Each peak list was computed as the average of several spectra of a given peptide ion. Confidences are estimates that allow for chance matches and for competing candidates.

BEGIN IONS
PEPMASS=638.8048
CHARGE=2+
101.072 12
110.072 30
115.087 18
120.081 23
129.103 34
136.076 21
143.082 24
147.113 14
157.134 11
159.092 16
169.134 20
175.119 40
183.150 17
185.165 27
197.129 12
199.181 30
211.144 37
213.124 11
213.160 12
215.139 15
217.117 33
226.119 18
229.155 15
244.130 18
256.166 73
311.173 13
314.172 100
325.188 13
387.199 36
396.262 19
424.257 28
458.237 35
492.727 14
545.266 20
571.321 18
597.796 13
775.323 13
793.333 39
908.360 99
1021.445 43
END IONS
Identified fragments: 175.119: y1 | 387.199: y3 | 458.237: y4 | 571.321: y5 | 793.333: y6 | 908.360: y7 | 1021.445: y8 | 143.082: b2 | 256.166: b3 | 775.323: y6-H2O | 115.087: a2
Peptide call: AALIDC[Cysteinyl]LAPDR - 0.99
Modifications: cysteinylation on C6
Elemental formula: C52H89N15O18S2
Calculated mass: 1275.5951 Da
Protein's organism: Escherichia coli
Residues the ladder does not order: P9-D10

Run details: The origin of the sample is Escherichia coli. The fragments were produced by HCD.